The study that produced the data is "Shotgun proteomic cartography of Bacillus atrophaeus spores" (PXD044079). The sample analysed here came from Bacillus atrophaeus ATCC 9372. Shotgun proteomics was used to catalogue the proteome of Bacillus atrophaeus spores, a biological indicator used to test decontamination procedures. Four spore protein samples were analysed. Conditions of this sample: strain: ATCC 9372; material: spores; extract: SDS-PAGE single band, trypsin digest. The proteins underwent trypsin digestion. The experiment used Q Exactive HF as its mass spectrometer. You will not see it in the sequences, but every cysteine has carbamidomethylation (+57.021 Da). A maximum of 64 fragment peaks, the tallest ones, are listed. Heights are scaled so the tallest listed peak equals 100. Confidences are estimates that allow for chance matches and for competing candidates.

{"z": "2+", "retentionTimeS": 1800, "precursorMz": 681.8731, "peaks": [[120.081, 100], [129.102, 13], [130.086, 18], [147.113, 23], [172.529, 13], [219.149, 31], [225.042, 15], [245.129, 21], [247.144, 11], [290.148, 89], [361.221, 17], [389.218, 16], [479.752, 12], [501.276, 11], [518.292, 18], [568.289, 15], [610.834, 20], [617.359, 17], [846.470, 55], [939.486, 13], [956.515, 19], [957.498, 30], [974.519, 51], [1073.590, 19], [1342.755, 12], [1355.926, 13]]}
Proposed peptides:
  AAFVQTQVNKEK (very high, 99%)
Mods: none
Chemical formula: C60H99N17O19
Theoretical neutral mass: 1361.7303 Da
Intensity explained: 82%
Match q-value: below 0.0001
Taxon: Bacillus atrophaeus
Order not shown by the fragments: T6-Q7, N9-E11
Assignments: 120.081 [immonium F], 129.102 [y1-H2O], 130.086 [y1-NH3], 147.113 [y1], 219.149 [int. FV-CO], 247.144 [int. FV], 290.148 [b3], 361.221 [a4], 389.218 [b4], 518.292 [y4], 610.834 [y10++], 617.359 [y5], 846.470 [y7], 956.515 [y8-H2O], 957.498 [y8-NH3], 974.519 [y8], 1073.590 [y9]